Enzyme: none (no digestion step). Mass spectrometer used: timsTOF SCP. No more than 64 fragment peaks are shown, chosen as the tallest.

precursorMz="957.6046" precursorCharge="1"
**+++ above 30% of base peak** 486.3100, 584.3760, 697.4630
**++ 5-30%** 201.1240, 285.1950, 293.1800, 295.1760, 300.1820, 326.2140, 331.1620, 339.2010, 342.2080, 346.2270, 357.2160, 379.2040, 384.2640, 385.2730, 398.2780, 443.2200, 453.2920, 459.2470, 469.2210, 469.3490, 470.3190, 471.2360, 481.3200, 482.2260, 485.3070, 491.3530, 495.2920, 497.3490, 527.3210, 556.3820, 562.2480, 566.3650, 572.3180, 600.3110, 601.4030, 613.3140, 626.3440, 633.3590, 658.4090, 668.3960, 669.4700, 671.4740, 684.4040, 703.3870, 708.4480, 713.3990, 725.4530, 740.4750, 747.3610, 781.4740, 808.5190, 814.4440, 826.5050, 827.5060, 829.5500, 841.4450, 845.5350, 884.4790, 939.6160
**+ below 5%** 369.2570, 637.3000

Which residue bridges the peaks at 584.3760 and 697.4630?
The distance between the peaks is 113.0870, which fits the residue mass of leucine or isoleucine (L/I), 113.0841.

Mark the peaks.
201.1240 -> b2 | 285.1950 -> internal VGK | 339.2010 -> b4-18 | 342.2080 -> internal VLE | 357.2160 -> b4 | 384.2640 -> internal VVGK | 385.2730 -> internal VVGK M+1 | 398.2780 -> internal GKVL | 485.3070 -> b5 | 556.3820 -> a6 | 566.3650 -> b6-18 | 584.3760 -> b6 | 601.4030 -> y5 | 658.4090 -> y6 | 669.4700 -> a7 | 697.4630 -> b7 | 740.4750 -> y7-17 | 826.5050 -> b8 | 939.6160 -> prec-18

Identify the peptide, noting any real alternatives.
* TVVGKVLEI - confident

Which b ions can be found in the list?
b2, b4, b5, b6, b7 and b8.

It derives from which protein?
R3H domain-containing protein 1 (R3HDM1, Q15032), residues 981 to 989.

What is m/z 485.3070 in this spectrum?
m/z 485.3070 is labelled b5, which refers to the first 5 residues (TVVGK), charge 1+.

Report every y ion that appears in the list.
y5 and y6.